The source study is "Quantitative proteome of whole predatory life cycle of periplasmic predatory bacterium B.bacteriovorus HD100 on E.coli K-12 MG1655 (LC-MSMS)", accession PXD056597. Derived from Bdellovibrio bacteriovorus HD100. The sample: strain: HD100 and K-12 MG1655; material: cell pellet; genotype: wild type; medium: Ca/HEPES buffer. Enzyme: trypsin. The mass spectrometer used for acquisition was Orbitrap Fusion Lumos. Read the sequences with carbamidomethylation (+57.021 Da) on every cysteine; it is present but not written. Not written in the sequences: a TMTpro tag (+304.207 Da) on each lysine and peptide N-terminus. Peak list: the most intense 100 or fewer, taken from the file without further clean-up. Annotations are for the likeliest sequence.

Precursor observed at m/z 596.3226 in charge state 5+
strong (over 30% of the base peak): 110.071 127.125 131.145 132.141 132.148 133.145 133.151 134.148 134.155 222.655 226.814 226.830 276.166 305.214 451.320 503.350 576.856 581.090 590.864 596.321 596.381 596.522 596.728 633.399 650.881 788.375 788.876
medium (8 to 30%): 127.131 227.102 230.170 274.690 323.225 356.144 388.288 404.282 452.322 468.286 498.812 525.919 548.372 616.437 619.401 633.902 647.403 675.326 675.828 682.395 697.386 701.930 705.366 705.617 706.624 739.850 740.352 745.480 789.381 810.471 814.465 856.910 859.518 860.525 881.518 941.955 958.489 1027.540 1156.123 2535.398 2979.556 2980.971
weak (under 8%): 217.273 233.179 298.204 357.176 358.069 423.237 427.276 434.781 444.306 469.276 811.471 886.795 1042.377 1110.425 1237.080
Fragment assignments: 444.306: y3, 222.655: y3^2+, 675.326: y10^2+, 739.850: y11^2+, 788.375: y12^2+, 525.919: y12^3+, 856.910: y13^2+, 941.955: y15^2+, 434.781: b2^2+, 498.812: b3^2+, 576.856: b5^2+, 633.399: b6^2+, 701.930: b7^2+, 468.286: b7^3+, 427.276: y3-NH3, 596.321: parent^5+, 356.144: internal PEE, 110.071: Imm-H, 305.214: whole tag, 127.125: reporter ion, 127.131: reporter ion, 131.145: reporter ion, 132.141: reporter ion, 132.148: reporter ion, 133.145: reporter ion, 133.151: reporter ion, 134.148: reporter ion, 134.155: reporter ion, 596.522: parent^5+ isotope, 596.728: parent^5+ 2nd isotope, 633.902: b6^2+ isotope, 675.828: y10^2+ isotope, 740.352: y11^2+ isotope, 788.876: y12^2+ isotope, 789.381: y12^2+ 2nd isotope
Top candidate: MKQVGLHPEEYSFYTDLRR, probability 99%
Modified residues: only the fixed ones; Chemical formula: C122[13C]14H211N31[15N]4O37S; Theoretical neutral mass: 2976.5777 Da; Mass error: -0.4 ppm; Matched intensity: 53%; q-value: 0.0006; Protein match: Asparagine--tRNA ligase (asnS, Q6MP15); Order not fixed by the main ion series: M1-K2, E10-D16, L17-R19